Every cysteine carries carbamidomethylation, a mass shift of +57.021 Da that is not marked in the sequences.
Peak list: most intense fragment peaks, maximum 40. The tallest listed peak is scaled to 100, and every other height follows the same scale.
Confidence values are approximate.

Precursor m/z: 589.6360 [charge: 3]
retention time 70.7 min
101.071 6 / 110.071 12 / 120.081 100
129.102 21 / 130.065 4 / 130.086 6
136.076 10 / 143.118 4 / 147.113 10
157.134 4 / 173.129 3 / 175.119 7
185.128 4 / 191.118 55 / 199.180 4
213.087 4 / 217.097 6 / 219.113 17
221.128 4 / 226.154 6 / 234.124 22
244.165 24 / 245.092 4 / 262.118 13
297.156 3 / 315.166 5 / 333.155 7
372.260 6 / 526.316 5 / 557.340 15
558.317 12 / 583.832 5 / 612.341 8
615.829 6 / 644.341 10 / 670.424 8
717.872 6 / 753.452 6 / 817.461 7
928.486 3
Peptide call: AFNFGN(deam)GLQM(ox)LGQKPK, probability 98%
PTMs: deamidation on N6 and oxidation on M10
Elemental formula: C79H123N21O23S
Monoisotopic mass: 1765.8821 Da
Intensity explained: 82%
Cleavages seen: 11 of 15
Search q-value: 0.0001
Protein: Fatty acid CoA ligase Acsl3 (ACSL3, O95573)
Position in protein: 144-159
Organism: Homo sapiens
Precursor neutral mass: 1765.886 Da
Residues the ladder does not order: A1-F2, G7-Q9, G12-Q13
Fragment annotation: [(120.081, "Imm-F"), (191.118, "a_2"), (244.165, "y_2"), (234.124, "internal FN-CO"), (129.102, "y_1-H2O"), (219.113, "b_2"), (557.340, "y_5"), (262.118, "internal FN"), (558.317, "y_10++"), (644.341, "y_12++"), (147.113, "y_1"), (612.341, "y_12-CH4SO++"), (670.424, "y_6"), (333.155, "b_3"), (817.461, "y_7"), (130.086, "y_1-NH3"), (615.829, "y_11++"), (372.260, "y_3"), (717.872, "y_13++"), (101.071, "Imm-Q"), (226.154, "y_2-H2O"), (583.832, "y_11-CH4SO++"), (526.316, "y_10-CH4SO++"), (928.486, "y_8-NH3")]

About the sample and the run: Sample origin: Homo sapiens. The sample: strain: VCaP; material: prostate cancer cell line. Protease for the digest: trypsin. Mass spectrometer Q Exactive Plus, fragmentation HCD.